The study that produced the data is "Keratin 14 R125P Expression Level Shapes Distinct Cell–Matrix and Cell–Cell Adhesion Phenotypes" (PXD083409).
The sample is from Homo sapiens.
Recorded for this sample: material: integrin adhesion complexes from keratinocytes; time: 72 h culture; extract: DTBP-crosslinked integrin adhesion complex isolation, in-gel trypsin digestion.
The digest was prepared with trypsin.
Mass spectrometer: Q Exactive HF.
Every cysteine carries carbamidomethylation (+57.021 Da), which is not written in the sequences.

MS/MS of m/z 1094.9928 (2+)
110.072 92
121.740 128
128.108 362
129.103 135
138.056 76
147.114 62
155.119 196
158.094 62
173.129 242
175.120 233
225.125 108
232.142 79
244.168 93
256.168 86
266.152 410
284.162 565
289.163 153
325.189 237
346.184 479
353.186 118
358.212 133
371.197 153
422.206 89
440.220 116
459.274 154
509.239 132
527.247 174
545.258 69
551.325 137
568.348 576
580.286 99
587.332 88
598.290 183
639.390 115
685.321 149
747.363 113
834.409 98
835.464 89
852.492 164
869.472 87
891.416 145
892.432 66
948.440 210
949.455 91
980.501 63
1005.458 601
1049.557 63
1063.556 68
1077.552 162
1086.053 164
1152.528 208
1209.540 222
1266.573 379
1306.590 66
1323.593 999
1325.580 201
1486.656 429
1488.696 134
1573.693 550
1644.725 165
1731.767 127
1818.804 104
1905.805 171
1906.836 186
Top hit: [Acetyl]-LQSSSASYGGGFGGGSCQLGGGR
Estimated probability: 0.75
Measured neutral mass: 2187.971 Da
Peak labels: y1 = 175.12, y2 = 232.14, y3 = 289.16, y4 = 346.18, y5 = 459.27, y6 = 587.33, y7 = 747.36, y9 = 891.42, y10 = 948.44, y11 = 1005.46, y12 = 1152.53, y13 = 1209.54, y14 = 1266.57, y15 = 1323.59, y16 = 1486.66, y17 = 1573.69, y18 = 1644.73, y19 = 1731.77, y20 = 1818.80, y21 = 1905.81, b2 = 284.16, b3 = 371.20, b5 = 545.26, y1-NH3 = 158.09, b2-H2O = 266.15, b3-H2O = 353.19, b4-H2O = 440.22, b5-H2O = 527.25, b6-H2O = 598.29, b7-H2O = 685.32, a1 = 128.11, a2 = 256.17